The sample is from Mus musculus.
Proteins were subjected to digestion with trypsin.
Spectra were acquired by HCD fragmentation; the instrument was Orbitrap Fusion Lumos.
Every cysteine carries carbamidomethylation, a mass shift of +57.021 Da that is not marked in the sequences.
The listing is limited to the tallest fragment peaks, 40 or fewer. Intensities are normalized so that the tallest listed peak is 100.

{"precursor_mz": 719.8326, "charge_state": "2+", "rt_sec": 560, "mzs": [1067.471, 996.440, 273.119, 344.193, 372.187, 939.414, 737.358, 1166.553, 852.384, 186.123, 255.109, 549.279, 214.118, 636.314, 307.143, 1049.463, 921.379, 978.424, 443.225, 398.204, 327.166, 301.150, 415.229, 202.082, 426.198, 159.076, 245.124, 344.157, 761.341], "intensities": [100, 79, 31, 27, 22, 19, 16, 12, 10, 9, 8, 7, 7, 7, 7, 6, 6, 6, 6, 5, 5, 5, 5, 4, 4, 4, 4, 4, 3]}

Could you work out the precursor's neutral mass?
A neutral mass of 1437.651 Da follows from (m/z − 1.00728) × 2.

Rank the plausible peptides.
1. ASNVAGSDTSK(+114.04)CK, 0.99

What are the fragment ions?
307.143 = y2; 549.279 = y3; 636.314 = y4; 737.358 = y5; 852.384 = y6; 939.414 = y7; 996.440 = y8; 1067.471 = y9; 1166.553 = y10; 159.076 = b2; 273.119 = b3; 372.187 = b4; 443.225 = b5; 978.424 = y8-H2O; 1049.463 = y9-H2O; 255.109 = b3-H2O; 426.198 = b5-NH3; 245.124 = a3; 344.193 = a4; 415.229 = a5; 186.123 = int NV-CO; 202.082 = int SN; 214.118 = int NV; 301.150 = int SNV

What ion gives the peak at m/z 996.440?
m/z 996.440 is labelled y8, which refers to the last 8 residues (GSDTSKCK), charge 1+.

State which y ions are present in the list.
y2, y3, y4, y5, y6, y7, y8, y9 and y10.